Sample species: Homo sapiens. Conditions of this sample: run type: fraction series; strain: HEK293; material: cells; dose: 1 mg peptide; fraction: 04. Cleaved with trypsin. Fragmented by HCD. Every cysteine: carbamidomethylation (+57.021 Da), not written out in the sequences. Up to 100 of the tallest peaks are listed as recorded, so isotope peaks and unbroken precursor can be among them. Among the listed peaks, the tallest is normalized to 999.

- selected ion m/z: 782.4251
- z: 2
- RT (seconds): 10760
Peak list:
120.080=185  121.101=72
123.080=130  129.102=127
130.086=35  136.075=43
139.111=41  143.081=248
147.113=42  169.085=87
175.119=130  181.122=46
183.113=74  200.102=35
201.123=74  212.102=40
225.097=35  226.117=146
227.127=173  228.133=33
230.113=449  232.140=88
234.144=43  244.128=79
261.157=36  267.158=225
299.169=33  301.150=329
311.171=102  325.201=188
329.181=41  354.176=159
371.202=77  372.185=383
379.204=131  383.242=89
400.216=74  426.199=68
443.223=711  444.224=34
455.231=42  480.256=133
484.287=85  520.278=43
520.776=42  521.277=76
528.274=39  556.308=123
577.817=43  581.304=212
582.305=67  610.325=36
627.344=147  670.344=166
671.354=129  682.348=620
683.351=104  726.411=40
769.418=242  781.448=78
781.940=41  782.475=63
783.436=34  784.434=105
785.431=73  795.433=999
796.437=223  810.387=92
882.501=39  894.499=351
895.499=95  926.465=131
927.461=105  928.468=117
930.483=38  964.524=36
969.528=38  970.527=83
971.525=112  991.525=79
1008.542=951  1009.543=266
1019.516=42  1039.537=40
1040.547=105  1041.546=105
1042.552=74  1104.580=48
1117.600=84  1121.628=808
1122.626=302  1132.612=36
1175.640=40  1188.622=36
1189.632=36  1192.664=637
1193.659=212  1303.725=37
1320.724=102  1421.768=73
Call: (+43.01)-VTQALNVLTTTFGR (99%)
Modified residues: carbamylation on the N-terminus | Calculated mass: 1562.8417 Da | Precursor error: -3.8 ppm | Matched intensity: 70% | Cleavages seen: 13 of 13 | Protein match: Integrator complex assembly factor BRAT1 (BRAT1, Q6PJG6) | Position in protein: 214-227 | Species: Homo sapiens | Residues whose order the peaks leave open: none
Peak labels: Imm-F = 120.080; b_1+ = 143.081; y_1+ = 175.119; int. QA = 200.102; int. TQ-H2O = 212.102; b_2-H2O+ = 226.117; int. LN = 228.133; int. TQ = 230.113; y_2+ = 232.140; b_2+ = 244.128; int. ALN = 299.169; int. TQA = 301.150; b_3-H2O+ = 354.176; b_3+ = 372.185; y_3+ = 379.204; b_4-NH3+ = 426.199; b_4+ = 443.223; b_4+ M+1 = 444.224; y_4+ = 480.256; b_5+ = 556.308; y_5+ = 581.304; y_5+ M+1 = 582.305; b_6+ = 670.344; y_6+ = 682.348; y_6+ M+1 = 683.351; b_7+ = 769.418; y_7+ = 795.433; y_7+ M+1 = 796.437; b_8+ = 882.501; y_8+ = 894.499; y_8+ M+1 = 895.499; y_9-NH3+ = 991.525; y_9+ = 1008.542; y_9+ M+1 = 1009.543; y_10+ = 1121.628; y_10+ M+1 = 1122.626; y_11-NH3+ = 1175.640; y_11+ = 1192.664; y_11+ M+1 = 1193.659; y_12+ = 1320.724; y_13+ = 1421.768